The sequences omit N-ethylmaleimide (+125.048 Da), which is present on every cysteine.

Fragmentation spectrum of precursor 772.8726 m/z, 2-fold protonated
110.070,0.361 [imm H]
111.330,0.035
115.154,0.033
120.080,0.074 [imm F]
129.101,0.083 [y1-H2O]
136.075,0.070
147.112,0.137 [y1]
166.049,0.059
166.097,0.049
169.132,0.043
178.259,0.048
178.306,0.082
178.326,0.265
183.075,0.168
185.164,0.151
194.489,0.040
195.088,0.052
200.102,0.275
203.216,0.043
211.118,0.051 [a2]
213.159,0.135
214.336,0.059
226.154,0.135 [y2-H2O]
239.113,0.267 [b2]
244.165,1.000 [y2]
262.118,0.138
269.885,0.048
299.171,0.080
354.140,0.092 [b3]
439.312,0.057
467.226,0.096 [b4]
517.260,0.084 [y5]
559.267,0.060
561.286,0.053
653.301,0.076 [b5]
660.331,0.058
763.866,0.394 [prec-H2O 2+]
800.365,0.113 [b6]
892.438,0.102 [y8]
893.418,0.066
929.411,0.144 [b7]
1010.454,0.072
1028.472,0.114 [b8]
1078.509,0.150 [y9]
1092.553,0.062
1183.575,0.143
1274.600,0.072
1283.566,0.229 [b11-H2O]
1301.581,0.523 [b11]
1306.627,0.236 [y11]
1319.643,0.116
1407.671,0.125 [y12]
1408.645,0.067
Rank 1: HTDLWFEVGTDPK - high
Formula: C71H101N17O22
Theoretical neutral mass: 1543.7307 Da
Explained intensity: 63%
Backbone bonds with an ion: 10 of 12
Neutral mass: 1543.731 Da

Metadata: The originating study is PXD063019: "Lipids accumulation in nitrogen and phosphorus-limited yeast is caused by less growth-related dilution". The study covers Yarrowia lipolytica and Rhodotorula toruloides. Sample conditions: strain: IFO0880; material: cells; method: label-free data-dependent acquisition, Orbitrap Fusion Lumos. The enzyme used for digestion was trypsin. The data were collected using HCD fragmentation.